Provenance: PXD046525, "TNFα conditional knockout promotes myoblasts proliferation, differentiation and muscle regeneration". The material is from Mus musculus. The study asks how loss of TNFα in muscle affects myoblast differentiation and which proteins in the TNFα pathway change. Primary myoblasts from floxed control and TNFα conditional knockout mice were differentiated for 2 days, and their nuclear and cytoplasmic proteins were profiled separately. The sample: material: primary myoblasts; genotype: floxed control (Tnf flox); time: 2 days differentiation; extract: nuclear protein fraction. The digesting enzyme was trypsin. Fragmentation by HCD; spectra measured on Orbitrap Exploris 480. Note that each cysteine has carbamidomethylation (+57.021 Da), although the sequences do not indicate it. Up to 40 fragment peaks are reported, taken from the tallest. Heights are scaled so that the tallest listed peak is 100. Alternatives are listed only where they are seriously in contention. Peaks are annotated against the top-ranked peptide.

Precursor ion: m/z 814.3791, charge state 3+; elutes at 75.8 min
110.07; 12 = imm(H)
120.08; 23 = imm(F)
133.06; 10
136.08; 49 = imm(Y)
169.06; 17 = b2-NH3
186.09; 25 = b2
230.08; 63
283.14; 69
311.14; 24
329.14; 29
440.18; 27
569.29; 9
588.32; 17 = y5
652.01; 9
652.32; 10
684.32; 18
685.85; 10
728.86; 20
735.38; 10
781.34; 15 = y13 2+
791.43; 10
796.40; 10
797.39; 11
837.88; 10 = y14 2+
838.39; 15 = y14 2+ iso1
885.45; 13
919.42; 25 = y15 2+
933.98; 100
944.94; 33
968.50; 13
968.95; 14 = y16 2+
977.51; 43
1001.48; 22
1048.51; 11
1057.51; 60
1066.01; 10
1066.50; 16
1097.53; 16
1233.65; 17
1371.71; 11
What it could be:
1) GQYGVVYLCDNWGGHFPCALK | 0.90
Modified residues: only the fixed ones | Molecular formula: C111H157N29O30S2 | Monoisotopic mass: 2440.1093 Da | Precursor mass error: +2.5 ppm | Cleavages seen: 6 of 20 | From protein: Dual serine/threonine and tyrosine protein kinase (Dstyk, Q6XUX1) | Residues: 659-679 | Organism: Mus musculus | Neutral mass: 2440.115 Da | Stretches of unproven order: G1-Q2, Y3-V5, C9-F16, P17-K21